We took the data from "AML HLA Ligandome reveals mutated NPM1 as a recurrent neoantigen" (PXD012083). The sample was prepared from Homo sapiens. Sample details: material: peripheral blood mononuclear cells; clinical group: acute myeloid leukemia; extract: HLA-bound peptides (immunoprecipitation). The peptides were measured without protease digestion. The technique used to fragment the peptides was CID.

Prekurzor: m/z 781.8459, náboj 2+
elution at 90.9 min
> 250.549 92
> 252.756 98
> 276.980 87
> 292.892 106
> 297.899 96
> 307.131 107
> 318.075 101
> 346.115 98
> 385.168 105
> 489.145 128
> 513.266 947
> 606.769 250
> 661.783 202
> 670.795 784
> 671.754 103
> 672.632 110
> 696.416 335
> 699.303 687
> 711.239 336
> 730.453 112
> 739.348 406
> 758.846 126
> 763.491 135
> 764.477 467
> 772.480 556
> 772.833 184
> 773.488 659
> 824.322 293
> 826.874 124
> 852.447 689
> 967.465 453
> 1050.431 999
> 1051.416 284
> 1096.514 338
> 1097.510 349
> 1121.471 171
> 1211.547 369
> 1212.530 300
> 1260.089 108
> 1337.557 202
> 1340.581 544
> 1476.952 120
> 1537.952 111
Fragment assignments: 711.239: y6, 824.322: y7, 1050.431: y9, 1121.471: y10, 1337.557: y12, 513.266: b5, 739.348: b7, 852.447: b8, 967.465: b9, 1096.514: b10, 1211.547: b11, 1340.581: b12, 670.795: b12^2+, 699.303: b13^2+, 661.783: b12-H2O^2+, 772.833: precursor-H2O^2+, 385.168: PSEA internal, 489.145: DEDE internal, 1097.510: b10 M+1
Interpretation: KPSEAPELDEDEGF
How sure: confident, 99%
Runners-up: none
Chemical formula: C67H99N15O28
Precursor mass error: -0.7 ppm
Matched intensity: 64%
Bonds covered: 10 of 13
Protein: Lymphocyte-specific protein 1 (LSP1, P33241)
Neutral mass: 1561.677 Da
Residues the ladder does not order: K1-P2, S3-E4, P6-E7